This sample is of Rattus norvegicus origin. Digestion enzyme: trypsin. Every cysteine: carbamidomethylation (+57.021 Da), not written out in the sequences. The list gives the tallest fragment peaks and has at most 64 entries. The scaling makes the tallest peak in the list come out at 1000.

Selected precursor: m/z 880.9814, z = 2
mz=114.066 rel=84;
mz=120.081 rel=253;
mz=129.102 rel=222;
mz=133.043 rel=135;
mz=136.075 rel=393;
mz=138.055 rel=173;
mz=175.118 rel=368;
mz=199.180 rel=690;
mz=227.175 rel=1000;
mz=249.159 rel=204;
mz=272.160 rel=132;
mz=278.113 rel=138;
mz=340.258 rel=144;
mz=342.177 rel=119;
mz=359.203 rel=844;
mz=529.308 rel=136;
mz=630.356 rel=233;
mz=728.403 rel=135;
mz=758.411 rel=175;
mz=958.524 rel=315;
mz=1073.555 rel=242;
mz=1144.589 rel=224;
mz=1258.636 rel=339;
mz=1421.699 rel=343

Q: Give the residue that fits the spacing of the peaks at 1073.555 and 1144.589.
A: It works out to 71.034, which fits alanine (A) (residue mass 71.037).

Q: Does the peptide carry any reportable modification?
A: Yes, modified as follows: deamidation on N7.

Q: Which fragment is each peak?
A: 175.118 (y1); 359.203 (y3); 529.308 (y5); 630.356 (y6); 758.411 (y7); 958.524 (y9); 1073.555 (y10); 1144.589 (y11); 1258.636 (y12); 1421.699 (y13); 227.175 (b2); 340.258 (b3); 342.177 (y3-NH3); 199.180 (a2); 272.160 (int. TGI); 278.113 (int. YN); 136.075 (immonium Y)

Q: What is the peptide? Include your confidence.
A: LLIYNAN[Deamidated]SLQTGIPSR (prob. 99%)

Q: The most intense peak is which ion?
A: m/z 227.175 is identified as b2, representing the first 2 residues (LL), charge 1+.